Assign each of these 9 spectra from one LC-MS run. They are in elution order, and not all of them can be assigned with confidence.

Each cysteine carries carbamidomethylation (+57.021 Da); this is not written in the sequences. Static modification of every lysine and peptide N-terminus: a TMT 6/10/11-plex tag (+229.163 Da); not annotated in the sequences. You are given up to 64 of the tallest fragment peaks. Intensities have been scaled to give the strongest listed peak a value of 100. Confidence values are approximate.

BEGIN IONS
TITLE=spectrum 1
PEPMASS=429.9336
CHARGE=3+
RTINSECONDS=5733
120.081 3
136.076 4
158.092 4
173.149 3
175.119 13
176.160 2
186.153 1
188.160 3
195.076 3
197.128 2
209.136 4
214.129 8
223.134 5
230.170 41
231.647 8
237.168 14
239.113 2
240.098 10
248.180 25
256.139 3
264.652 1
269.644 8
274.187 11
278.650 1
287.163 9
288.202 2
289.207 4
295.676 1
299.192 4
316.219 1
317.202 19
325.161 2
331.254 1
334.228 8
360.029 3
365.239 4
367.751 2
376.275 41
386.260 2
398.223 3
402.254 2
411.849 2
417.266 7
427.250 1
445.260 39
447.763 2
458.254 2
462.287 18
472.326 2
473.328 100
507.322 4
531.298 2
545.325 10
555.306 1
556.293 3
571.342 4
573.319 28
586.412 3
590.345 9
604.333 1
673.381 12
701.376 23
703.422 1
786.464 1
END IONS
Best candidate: SQQQLPK picked at isotope +1
Estimated probability: 99%
Intensity explained: 61%
Bond coverage: 6 of 6
Annotated peaks: 230.170 (whole tag), 237.168 (y2^2), 289.207 (a1), 317.202 (b1), 376.275 (y1), 417.266 (a2), 427.250 (b2-18), 445.260 (b2), 473.328 (y2), 545.325 (a3), 555.306 (b3-18), 556.293 (b3-17), 573.319 (b3), 586.412 (y3), 673.381 (a4), 701.376 (b4)

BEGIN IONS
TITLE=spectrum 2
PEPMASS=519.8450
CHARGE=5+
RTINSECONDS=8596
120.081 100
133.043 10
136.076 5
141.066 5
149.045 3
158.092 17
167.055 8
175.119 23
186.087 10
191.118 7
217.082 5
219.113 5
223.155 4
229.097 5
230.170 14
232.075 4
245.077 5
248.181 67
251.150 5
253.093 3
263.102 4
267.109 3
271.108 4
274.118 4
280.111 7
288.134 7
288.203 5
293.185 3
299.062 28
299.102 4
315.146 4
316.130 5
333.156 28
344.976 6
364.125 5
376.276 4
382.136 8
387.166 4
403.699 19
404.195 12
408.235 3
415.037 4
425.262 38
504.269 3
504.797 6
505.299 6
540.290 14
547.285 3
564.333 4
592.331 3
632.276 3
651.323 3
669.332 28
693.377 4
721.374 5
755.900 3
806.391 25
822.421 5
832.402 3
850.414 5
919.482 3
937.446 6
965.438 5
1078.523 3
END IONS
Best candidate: NAFACFDEEASGFIHEDHLR picked at isotope +1
Estimated probability: 90%
Intensity explained: 55%
Bond coverage: 7 of 19
Annotated peaks: 120.081 (imm F), 133.043 (imm C(cam)), 158.092 (y1-17), 175.119 (y1), 191.118 (AF-28 internal), 217.082 (DE-28 internal), 219.113 (AF internal), 223.155 (IH-28 internal), 230.170 (whole tag), 232.075 (AC internal), 245.077 (DE internal), 251.150 (IH internal), 253.093 (DH internal), 263.102 (FD internal), 267.109 (HE internal), 288.203 (y2), 364.125 (HED-18 internal), 382.136 (HED internal), 403.699 (y6^2), 408.235 (y3-17), 425.262 (y3), 540.290 (y4), 651.323 (y5-18), 669.332 (y5), 806.391 (y6), 919.482 (y7)

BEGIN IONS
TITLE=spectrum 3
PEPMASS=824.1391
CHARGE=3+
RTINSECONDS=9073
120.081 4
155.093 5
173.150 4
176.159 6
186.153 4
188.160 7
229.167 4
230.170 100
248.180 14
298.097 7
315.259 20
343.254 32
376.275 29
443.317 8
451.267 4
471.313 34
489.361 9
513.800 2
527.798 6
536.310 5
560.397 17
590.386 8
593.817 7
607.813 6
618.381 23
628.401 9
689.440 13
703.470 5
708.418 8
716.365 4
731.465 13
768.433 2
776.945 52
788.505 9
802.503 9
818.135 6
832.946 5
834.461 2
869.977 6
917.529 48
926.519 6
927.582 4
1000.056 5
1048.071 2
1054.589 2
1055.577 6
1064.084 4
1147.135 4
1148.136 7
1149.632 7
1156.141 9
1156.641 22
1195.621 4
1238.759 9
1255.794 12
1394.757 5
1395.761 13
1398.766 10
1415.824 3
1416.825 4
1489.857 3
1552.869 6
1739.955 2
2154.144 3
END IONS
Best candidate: LQFIADHCPTLRVEALK picked at isotope +1
Estimated probability: 99%
Intensity explained: 77%
Bond coverage: 13 of 16
Annotated peaks: 120.081 (imm F), 230.170 (whole tag), 298.097 (HC internal), 315.259 (a1), 343.254 (b1), 376.275 (y1), 443.317 (a2), 471.313 (b2), 489.361 (y2), 527.798 (b7^2), 560.397 (y3), 590.386 (a3), 607.813 (b8^2), 618.381 (b3), 628.401 (y9^2), 689.440 (y4), 703.470 (a4), 708.418 (y10^2), 731.465 (b4), 768.433 (y11-17^2), 776.945 (y11^2), 788.505 (y5), 802.503 (b5), 818.135 (p-17^3), 832.946 (b12-17^2), 834.461 (y12^2), 869.977 (y13^2), 917.529 (b6), 926.519 (y14^2), 927.582 (y6-17), 1000.056 (y15^2), 1054.589 (b7), 1055.577 (y16-17^2), 1064.084 (y16^2), 1238.759 (y9-17), 1255.794 (y9), 1415.824 (y10), 1416.825 (y10 13C)

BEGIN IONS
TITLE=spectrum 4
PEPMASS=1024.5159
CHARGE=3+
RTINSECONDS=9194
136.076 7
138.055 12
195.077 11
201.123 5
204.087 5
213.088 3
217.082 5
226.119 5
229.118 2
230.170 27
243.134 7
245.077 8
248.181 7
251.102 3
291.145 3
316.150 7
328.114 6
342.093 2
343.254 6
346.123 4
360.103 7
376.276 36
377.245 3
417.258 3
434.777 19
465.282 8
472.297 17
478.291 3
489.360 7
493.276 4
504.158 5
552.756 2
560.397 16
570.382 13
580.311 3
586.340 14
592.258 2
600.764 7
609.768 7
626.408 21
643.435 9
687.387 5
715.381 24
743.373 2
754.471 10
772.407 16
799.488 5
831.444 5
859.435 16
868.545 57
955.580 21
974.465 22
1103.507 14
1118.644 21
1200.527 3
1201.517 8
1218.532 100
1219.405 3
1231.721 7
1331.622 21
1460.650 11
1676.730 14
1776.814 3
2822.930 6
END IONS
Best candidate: LENEGSDEDIETDVLYSPQM(ox)ALK picked at isotope +1
Estimated probability: 90%
Runners-up: LENEGSDEDIETDVLYSP(ox)QMALK picked at isotope +1, 10%
Intensity explained: 76%
Bond coverage: 15 of 22
Annotated peaks, assuming the first: 136.076 (imm Y), 201.123 (DI-28 internal), 217.082 (TD internal), 226.119 (PQ internal), 229.118 (DI internal), 230.170 (whole tag), 243.134 (IE internal), 245.077 (DE internal), 251.102 (YS internal), 316.150 (TDV internal), 328.114 (ETD-18 internal), 342.093 (DED-18 internal), 343.254 (b1), 346.123 (ETD internal), 360.103 (DED internal), 376.276 (y1), 472.297 (b2), 489.360 (y2), 560.397 (y3), 586.340 (b3), 643.435 (y4-64), 687.387 (a4), 715.381 (b4), 772.407 (b5), 831.444 (a6), 859.435 (b6), 868.545 (y6-64), 955.580 (y7-64), 974.465 (b7), 1103.507 (b8), 1118.644 (y8-64), 1200.527 (b9-18), 1218.532 (b9), 1231.721 (y9-64), 1331.622 (b10), 1460.650 (b11), 1676.730 (b13)

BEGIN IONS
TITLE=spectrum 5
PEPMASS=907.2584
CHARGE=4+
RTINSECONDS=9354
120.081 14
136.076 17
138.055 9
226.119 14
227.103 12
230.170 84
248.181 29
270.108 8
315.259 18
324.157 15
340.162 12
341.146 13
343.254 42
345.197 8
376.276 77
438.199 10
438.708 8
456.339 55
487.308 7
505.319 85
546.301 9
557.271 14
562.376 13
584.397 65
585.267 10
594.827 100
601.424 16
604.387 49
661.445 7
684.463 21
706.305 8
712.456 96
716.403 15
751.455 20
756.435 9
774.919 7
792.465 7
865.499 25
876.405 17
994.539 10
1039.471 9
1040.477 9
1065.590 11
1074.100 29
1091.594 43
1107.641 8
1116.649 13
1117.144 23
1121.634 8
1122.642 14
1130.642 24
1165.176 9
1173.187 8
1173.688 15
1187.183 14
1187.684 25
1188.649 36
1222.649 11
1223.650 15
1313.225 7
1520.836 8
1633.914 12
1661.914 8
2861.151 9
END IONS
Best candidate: LIQQPQNASM(ox)FVNRPALGILPPENFVEK picked at isotope +1
Estimated probability: 75%
Runners-up: LIQQPQNASMFVNRP(ox)ALGILPPENFVEK picked at isotope +1, 10%
Annotated peaks, assuming the first: 120.081 (imm F), 226.119 (QP internal), 227.103 (PE internal), 230.170 (whole tag), 315.259 (a1), 324.157 (PPE internal), 340.162 (PQN internal), 341.146 (PEN internal), 343.254 (b1), 376.276 (y1), 438.199 (PPEN internal), 456.339 (b2), 487.308 (y2-18), 505.319 (y2), 546.301 (y7^2), 584.397 (b3), 585.267 (PPENF internal), 594.827 (y8^2), 604.387 (y3), 684.463 (a4), 712.456 (b4), 751.455 (y4), 865.499 (y5), 994.539 (y6), 1091.594 (y7), 1122.642 (b8), 1188.649 (y8)

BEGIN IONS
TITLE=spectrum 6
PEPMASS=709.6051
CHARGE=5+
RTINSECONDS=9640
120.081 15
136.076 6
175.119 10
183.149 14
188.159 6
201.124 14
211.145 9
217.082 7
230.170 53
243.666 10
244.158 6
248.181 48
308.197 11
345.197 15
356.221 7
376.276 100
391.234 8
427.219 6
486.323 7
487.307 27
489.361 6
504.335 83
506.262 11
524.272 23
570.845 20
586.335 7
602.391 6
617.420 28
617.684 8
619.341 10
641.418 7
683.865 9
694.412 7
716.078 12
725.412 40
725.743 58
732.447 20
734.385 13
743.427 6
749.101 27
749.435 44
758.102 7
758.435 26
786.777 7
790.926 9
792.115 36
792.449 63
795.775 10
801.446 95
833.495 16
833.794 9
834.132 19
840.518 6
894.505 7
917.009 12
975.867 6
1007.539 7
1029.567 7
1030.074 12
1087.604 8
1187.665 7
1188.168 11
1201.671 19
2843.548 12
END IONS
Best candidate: DLPRPSEVNETILRPLNVEPPLTDLQK picked at isotope +2
Estimated probability: 99%
Intensity explained: 65%
Bond coverage: 15 of 26
Annotated peaks: 183.149 (LP-28 internal), 211.145 (LP internal), 217.082 (SE internal), 230.170 (whole tag), 244.158 (y2-17^2), 308.197 (PPL internal), 345.197 (b1), 356.221 (b4^2), 376.276 (y1), 427.219 (PLTD internal), 486.323 (y2-18), 487.307 (y2-17), 504.335 (y2), 524.272 (PPLTD internal), 570.845 (y8^2), 617.420 (y3), 619.341 (b9^2), 683.865 (b10^2), 694.412 (b4-17), 725.412 (b17^3), 725.743 (b17^3 13C), 732.447 (y4), 734.385 (b11^2), 758.435 (b18^3), 790.926 (b12^2), 801.446 (b19^3), 833.495 (y5), 833.794 (b20^3), 834.132 (b20^3 13C), 917.009 (b14-17^2), 975.867 (b24^3), 1007.539 (b7-17), 1087.604 (b17^2), 1201.671 (b19^2)

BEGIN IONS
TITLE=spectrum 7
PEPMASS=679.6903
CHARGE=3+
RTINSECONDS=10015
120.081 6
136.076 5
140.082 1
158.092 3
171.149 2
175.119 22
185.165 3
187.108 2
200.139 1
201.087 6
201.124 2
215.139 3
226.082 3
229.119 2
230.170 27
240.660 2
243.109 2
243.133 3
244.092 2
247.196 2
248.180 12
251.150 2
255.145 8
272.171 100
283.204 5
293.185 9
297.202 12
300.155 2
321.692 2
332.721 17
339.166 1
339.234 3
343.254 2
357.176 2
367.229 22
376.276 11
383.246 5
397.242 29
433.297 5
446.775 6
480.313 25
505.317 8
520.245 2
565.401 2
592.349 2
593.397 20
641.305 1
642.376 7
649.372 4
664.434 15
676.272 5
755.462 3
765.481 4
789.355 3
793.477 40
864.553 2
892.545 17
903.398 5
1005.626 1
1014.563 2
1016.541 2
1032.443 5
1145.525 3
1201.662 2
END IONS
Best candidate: HLLAEVIENLECDPR
Estimated probability: 99%
Intensity explained: 79%
Bond coverage: 12 of 14
Annotated peaks: 158.092 (y1-17), 175.119 (y1), 201.087 (AE internal), 201.124 (EV-28 internal), 215.139 (IE-28 internal), 226.082 (EN-18 internal), 229.119 (EV internal), 230.170 (whole tag), 240.660 (b2^2), 243.133 (IE internal), 244.092 (EN internal), 255.145 (y2-17), 272.171 (y2), 297.202 (b3^2), 300.155 (AEV internal), 332.721 (b4^2), 339.166 (IEN-18 internal), 339.234 (a1), 357.176 (IEN internal), 367.229 (b1), 397.242 (b5^2), 446.775 (b6^2), 480.313 (b2), 565.401 (a3), 593.397 (b3), 664.434 (b4), 676.272 (y5), 765.481 (a5), 789.355 (y6), 793.477 (b5), 864.553 (a6), 892.545 (b6), 903.398 (y7), 1005.626 (b7), 1032.443 (y8), 1145.525 (y9)

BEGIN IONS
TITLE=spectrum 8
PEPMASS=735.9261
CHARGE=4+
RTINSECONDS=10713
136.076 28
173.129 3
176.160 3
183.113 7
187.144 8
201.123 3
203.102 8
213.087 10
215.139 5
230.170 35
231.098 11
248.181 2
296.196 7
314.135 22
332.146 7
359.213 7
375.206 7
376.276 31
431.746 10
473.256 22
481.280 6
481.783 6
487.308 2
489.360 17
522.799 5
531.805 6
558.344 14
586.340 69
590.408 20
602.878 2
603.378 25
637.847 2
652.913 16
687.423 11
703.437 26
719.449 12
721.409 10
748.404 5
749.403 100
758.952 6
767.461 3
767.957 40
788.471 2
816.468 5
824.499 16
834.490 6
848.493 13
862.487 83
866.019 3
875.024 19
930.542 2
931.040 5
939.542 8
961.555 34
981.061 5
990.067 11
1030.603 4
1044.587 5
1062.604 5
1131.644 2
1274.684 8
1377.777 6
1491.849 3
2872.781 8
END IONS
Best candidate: ENLYLVTETLETVKEETLK picked at isotope +1
Estimated probability: 99%
Intensity explained: 90%
Bond coverage: 18 of 18
Annotated peaks: 136.076 (imm Y), 173.129 (VT-28 internal), 183.113 (VT-18 internal), 187.144 (TL-28 internal), 201.123 (VT internal), 203.102 (TE-28 internal), 213.087 (TE-18 internal), 215.139 (TL internal), 230.170 (whole tag), 231.098 (TE internal), 314.135 (TET-18 internal), 332.146 (TET internal), 359.213 (b1), 376.276 (y1), 473.256 (b2), 487.308 (KE internal), 489.360 (y2), 558.344 (a3), 586.340 (b3), 590.408 (y3), 603.378 (y6^2), 652.913 (y7^2), 687.423 (ETVK internal), 703.437 (y8^2), 719.449 (y4), 721.409 (a4), 749.403 (b4), 758.952 (y9-18^2), 767.957 (y9^2), 824.499 (y10^2), 834.490 (a5), 848.493 (y5), 862.487 (b5), 866.019 (y11-18^2), 875.024 (y11^2), 930.542 (y12-18^2), 931.040 (y12-17^2), 939.542 (y12^2), 961.555 (b6), 981.061 (y13-18^2), 990.067 (y13^2), 1030.603 (y14-18^2), 1044.587 (b7-18), 1062.604 (b7), 1274.684 (b9-18)

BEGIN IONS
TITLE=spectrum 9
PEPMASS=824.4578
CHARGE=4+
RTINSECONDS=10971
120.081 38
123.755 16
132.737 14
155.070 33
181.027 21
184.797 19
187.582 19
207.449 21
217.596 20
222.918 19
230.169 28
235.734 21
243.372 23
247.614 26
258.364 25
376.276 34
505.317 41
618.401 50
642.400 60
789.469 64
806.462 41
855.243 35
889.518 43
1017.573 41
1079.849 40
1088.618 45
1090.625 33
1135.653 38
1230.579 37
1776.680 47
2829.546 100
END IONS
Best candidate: AILDFLDALLELSEEQQFVAEALEK picked at isotope +2
Estimated probability: 90%
Intensity explained: 44%
Bond coverage: 9 of 24
Annotated peaks: 120.081 (imm F), 230.169 (whole tag), 376.276 (y1), 505.317 (y2), 618.401 (y3), 642.400 (b4), 789.469 (b5), 889.518 (y6), 1017.573 (b7), 1088.618 (b8), 1135.653 (y8)

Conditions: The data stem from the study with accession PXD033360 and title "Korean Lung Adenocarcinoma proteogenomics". Species of origin: Homo sapiens. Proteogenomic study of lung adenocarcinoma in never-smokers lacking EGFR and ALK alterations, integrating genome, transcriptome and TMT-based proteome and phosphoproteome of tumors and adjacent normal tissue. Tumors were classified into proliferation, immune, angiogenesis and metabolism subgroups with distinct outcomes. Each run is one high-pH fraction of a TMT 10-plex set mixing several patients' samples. Experimental condition: material: lung tissue; clinical group: never-smoker lung adenocarcinoma without EGFR or ALK alteration; extract: tryptic peptides, high-pH reversed-phase fraction, global proteome; fraction: 20. The protease used was trypsin. Fragmentation by HCD; spectra measured on Q Exactive.